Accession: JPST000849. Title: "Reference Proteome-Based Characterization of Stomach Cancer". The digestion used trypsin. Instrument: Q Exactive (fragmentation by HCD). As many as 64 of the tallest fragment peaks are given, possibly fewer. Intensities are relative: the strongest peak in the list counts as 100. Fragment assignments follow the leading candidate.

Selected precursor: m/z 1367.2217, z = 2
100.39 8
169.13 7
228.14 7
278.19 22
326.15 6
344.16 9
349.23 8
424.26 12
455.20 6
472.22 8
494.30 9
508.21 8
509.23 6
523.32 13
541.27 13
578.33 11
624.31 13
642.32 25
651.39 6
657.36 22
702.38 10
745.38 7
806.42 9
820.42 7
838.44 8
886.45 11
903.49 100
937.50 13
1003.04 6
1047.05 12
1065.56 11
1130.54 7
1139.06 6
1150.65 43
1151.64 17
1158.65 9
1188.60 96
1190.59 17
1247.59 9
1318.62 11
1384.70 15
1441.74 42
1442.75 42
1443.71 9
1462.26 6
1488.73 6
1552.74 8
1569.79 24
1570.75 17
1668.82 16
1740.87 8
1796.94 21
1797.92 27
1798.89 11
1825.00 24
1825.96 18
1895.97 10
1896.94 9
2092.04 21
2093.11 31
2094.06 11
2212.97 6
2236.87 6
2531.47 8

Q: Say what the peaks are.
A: 278.19 -> y2 +PR[+6.0201], 349.23 -> y3 +A, 578.33 -> y5 +TQ, 806.42 -> y7 +PM, 903.49 -> y8 +P, 1188.60 -> y11 +PGM, 1384.70 -> y13 +PV, 1441.74 -> y14 +G, 1569.79 -> y15 +Q, 1796.94 -> y18 +GAV, 1895.97 -> y19 +V, 541.27 -> b7, 642.32 -> b8 +T, 838.44 -> b10 +PV, 937.50 -> b11 +V, 1065.56 -> b13 +GA, 886.45 -> y8-NH3, 1552.74 -> y15-NH3, 624.31 -> b8-H2O, 820.42 -> b10-H2O, 228.14 -> int. VQ, 424.26 -> int. PVVGA, 523.32 -> int. PVVGAV, 1442.75 -> y14 13C

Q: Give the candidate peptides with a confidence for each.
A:
- AVQGGGATPVVGAVQGPVPGMPPMTQAPR[+6.0201]: 99%

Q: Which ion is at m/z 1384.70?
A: m/z 1384.70 = y13; the last 13 residues (PVPGMPPMTQAPR), charge 1+.